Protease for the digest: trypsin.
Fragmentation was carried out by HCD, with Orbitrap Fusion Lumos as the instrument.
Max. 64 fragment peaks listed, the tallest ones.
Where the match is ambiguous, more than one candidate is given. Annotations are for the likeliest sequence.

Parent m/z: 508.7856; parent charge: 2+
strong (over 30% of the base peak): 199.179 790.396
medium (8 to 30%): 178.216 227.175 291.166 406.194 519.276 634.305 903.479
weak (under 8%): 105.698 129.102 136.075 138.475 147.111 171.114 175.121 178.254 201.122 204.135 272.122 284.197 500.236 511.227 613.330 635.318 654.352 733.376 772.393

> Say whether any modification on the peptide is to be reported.
Nope.

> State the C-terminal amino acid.
Lysine [K].

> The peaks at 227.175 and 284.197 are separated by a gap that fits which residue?
Here the gap is 57.022, a match for glycine (G) with its residue mass of 57.021.

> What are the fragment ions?
790.396 = y8, 199.179 = a2, 291.166 = y3, 634.305 = y6, 406.194 = y4, 903.479 = y9, 519.276 = y5, 227.175 = b2, 272.122 = int(GVD), 733.376 = y7, 129.102 = y1-H2O, 284.197 = b3, 171.114 = int(IG), 204.135 = y2, 147.111 = y1

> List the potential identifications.
IIGVDIDSGK
Confidence: 0.99
Next best: n/a

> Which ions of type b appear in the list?
b2 and b3.

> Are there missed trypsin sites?
It has none.

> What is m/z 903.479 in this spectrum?
mz=903.479; ion=y9; description=the last 9 residues (IGVDIDSGK), charge 1+

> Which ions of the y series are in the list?
y1, y2, y3, y4, y5, y6, y7, y8 and y9.